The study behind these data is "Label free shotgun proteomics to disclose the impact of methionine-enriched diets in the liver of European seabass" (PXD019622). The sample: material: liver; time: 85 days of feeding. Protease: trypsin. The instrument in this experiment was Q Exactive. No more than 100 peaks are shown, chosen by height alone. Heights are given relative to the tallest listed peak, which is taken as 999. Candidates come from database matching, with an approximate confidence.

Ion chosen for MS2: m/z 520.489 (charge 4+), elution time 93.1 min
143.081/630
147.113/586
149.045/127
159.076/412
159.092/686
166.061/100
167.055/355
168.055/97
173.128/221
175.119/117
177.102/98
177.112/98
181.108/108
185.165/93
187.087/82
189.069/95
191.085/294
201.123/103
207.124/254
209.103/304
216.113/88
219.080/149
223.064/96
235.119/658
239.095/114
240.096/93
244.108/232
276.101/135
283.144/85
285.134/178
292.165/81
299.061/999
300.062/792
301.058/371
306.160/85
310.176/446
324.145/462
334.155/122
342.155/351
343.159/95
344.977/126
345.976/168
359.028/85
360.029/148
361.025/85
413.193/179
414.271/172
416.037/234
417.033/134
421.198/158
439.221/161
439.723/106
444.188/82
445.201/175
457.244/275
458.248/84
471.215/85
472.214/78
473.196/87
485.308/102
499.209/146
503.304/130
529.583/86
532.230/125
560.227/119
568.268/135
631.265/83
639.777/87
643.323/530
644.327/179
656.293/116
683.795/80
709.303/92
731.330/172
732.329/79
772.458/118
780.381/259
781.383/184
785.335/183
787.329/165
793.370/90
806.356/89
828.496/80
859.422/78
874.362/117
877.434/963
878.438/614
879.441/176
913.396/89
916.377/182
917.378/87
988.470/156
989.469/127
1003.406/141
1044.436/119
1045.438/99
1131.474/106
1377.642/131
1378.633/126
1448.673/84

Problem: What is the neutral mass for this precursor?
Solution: (m/z − 1.00728) × 4 = 2077.927 Da.

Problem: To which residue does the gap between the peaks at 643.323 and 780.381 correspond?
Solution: Observed difference: 137.058. Matching residue: histidine (H). Residue mass: 137.059.

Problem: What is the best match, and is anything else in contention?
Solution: ASMGFHAGWEQPHWFYK, 99%

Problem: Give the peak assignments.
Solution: 147.113 = y1; 310.176 = y2; 457.244 = y3; 643.323 = y4; 780.381 = y5; 877.434 = y6; 439.221 = y6++; 1377.642 = y10; 1448.673 = y11; 793.370 = y12++; 159.076 = b2; 631.265 = b6; 292.165 = y2-H2O; 988.470 = y7-NH3; 276.101 = int(SMG); 342.155 = int(GFH); 413.193 = int(GFHA); 421.198 = int(PHW); 444.188 = int(WEQ); 471.215 = int(HWF); 473.196 = int(MGFH); 568.268 = int(PHWF); 731.330 = int(PHWFY); 159.092 = imm. W; 343.159 = int(GFH) iso1; 439.723 = y6++ iso1; 458.248 = y3 iso1; 644.327 = y4 iso1; 732.329 = int(PHWFY) iso1; 781.383 = y5 iso1; 878.438 = y6 iso1; 879.441 = y6 iso2; 989.469 = y7-NH3 iso1

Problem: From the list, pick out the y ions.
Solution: y1, y2, y3, y4, y5, y6, y10, y11 and y12.

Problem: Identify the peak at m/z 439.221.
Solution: The peak at m/z 439.221 comes from y6++, that is, the last 6 residues (PHWFYK), charge 2+.

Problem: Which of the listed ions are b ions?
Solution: b2 and b6.

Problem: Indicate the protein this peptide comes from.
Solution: Dimethylglycine dehydrogenase, mitochondrial (dmgdh, A0A8C4DC00), residues 487 to 503.